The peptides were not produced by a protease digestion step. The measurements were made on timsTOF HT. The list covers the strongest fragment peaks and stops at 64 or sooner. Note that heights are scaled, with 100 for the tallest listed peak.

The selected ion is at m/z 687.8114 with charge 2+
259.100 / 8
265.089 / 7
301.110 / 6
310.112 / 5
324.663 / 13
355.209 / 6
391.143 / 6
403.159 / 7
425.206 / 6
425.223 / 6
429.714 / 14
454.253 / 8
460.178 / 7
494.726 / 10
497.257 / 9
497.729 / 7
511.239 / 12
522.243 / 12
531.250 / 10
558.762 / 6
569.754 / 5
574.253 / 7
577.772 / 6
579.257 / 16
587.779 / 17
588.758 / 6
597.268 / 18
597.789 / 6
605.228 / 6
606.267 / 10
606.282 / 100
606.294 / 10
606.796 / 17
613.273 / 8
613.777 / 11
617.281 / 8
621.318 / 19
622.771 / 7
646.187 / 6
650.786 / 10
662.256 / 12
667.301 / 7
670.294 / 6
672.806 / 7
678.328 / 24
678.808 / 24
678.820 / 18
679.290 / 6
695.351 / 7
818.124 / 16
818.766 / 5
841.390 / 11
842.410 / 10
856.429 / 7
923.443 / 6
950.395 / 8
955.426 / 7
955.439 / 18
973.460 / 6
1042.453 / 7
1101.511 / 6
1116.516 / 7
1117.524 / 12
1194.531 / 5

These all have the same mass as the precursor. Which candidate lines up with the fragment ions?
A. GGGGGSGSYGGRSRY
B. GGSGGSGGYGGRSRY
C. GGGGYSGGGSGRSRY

Pick B, GGSGGSGGYGGRSRY.

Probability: 99%
Fragment annotation: b4 259.100; b6 403.159; y3 425.206; y7++ 429.714; b7 460.178; y11++ 558.762; b14-NH3++ 588.758; b14++ 597.268; y5-NH3 621.318; y14-NH3++ 650.786; b9-H2O 662.256; y6-NH3 678.328; parent-H2O++ 678.808; parent-NH3++ 679.290; y6 695.351; y7-NH3 841.390; b12 950.395; y9-NH3 955.439; y10-NH3 1042.453; y11 1116.516